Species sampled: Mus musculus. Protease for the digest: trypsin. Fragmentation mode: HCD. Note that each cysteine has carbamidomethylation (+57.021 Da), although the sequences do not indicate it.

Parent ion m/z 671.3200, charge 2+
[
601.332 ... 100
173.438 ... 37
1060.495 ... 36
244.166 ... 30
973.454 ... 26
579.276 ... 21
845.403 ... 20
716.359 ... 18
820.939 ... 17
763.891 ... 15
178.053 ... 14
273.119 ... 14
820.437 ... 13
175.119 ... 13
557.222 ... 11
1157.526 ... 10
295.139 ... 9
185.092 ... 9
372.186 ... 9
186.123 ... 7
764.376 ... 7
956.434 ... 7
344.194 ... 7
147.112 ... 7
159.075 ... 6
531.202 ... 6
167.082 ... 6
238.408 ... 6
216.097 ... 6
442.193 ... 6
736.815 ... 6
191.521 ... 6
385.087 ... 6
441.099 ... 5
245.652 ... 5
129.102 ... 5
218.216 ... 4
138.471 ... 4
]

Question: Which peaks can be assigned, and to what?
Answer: y1 +R 175.119; y5 601.332; y6 +D 716.359; y7 +E 845.403; y8 +Q 973.454; y9 +S 1060.495; y10 2+ +P 579.276; b2 +[Acetyl]-AA 185.092; y8-NH3 956.434; b2-H2O 167.082; int. SQ 216.097; int. PSQE 442.193; int. PSQED 557.222

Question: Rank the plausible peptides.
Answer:
- [Acetyl]-AAPSQEDPSLER [99%]

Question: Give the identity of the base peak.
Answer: The ion observed at m/z 601.332 is y5. It represents the last 5 residues (PSLER), charge 1+.

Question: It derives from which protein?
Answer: POC1 centriolar protein homolog A (Poc1a, Q8JZX3), residues 2 to 13.

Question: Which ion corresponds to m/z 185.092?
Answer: The signal at m/z 185.092 corresponds to b2, namely the first 2 residues (AA), charge 1+.

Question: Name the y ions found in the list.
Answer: y1, y5, y6, y7, y8, y9 and y10.